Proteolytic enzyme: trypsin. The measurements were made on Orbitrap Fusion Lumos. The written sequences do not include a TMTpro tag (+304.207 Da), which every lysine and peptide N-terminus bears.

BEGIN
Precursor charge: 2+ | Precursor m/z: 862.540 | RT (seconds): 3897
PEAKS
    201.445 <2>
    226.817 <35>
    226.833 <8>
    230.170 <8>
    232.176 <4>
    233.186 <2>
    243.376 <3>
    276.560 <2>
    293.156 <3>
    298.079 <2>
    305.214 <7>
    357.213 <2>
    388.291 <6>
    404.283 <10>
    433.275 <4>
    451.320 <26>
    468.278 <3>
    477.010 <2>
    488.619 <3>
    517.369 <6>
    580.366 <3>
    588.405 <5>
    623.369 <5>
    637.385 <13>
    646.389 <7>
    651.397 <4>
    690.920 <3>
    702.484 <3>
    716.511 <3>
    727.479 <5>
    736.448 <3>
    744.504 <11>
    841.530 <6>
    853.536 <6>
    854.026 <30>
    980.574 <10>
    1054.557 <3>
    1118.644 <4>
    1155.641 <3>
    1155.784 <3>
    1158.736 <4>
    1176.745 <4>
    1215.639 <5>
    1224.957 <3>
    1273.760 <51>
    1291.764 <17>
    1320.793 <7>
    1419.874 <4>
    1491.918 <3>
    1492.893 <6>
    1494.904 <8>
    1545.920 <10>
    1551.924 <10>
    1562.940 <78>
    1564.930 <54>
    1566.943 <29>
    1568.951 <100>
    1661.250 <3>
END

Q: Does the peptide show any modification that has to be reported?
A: No reportable modification.

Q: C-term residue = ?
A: Lysine, symbol K.

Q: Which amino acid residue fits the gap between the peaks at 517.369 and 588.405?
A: With a residue mass of 71.037, alanine (A) matches the gap of 71.036.

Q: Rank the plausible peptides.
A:
- VIARPFIGDK 99%

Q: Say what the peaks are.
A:
| m/z | ion |
|---|---|
| 305.214 | tag ion |
| 404.283 | b1 |
| 451.320 | y1 |
| 517.369 | b2 |
| 588.405 | b3 |
| 623.369 | y3 |
| 637.385 | b9(2+) |
| 716.511 | a4 |
| 727.479 | b4-NH3 |
| 736.448 | y4 |
| 744.504 | b4 |
| 853.536 | prec-H2O(2+) |
| 854.026 | prec-NH3(2+) |
| 980.574 | y6 |
| 1158.736 | b8 |
| 1273.760 | b9 |
| 1320.793 | y9 |